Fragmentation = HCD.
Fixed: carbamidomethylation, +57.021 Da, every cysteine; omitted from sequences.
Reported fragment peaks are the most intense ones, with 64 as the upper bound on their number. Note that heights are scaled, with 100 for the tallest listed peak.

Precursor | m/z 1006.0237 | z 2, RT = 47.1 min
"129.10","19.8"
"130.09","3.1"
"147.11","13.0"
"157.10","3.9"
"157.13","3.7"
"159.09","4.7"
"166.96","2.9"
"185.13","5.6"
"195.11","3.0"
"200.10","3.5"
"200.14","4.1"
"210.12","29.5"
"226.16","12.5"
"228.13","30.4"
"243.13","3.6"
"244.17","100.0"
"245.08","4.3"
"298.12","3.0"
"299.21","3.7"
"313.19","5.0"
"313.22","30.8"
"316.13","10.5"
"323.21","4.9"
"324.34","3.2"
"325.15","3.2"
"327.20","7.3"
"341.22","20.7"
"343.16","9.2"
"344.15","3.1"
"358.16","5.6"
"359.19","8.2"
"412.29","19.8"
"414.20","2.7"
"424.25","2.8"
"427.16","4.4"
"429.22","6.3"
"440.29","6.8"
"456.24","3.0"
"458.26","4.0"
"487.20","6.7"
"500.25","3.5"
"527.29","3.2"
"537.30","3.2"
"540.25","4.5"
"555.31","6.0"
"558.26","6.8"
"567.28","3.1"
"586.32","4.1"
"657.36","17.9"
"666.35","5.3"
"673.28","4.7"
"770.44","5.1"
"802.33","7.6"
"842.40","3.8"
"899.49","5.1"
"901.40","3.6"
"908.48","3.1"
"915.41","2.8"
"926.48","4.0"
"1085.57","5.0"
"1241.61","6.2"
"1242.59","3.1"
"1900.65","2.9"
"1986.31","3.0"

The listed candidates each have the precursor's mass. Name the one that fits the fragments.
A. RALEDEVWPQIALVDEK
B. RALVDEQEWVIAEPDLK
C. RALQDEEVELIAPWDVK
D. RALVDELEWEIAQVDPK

D, namely RALVDELEWEIAQVDPK. Matching the b and y ions to the spectrum gives 3 for A, 2 for B, 2 for C and 11 for D.

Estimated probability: 0.99
Assignments:
244.17  y2
129.10  y1-H2O
657.36  y6
147.11  y1
226.16  y2-H2O
343.16  int(QVD)
359.19  y3
558.26  int(ELEW)
487.20  int(DELE)
429.22  int(LEW)
1241.61  b10
358.16  int(DEL)
770.44  y7
899.49  y8
313.19  int(IAQ)
1085.57  y9
159.09  imm. W
586.32  y5
458.26  y4
926.48  b8
500.25  int(WEIA)
130.09  y1-NH3
908.48  b8-H2O
344.15  int(VDE)
414.20  int(AQVD)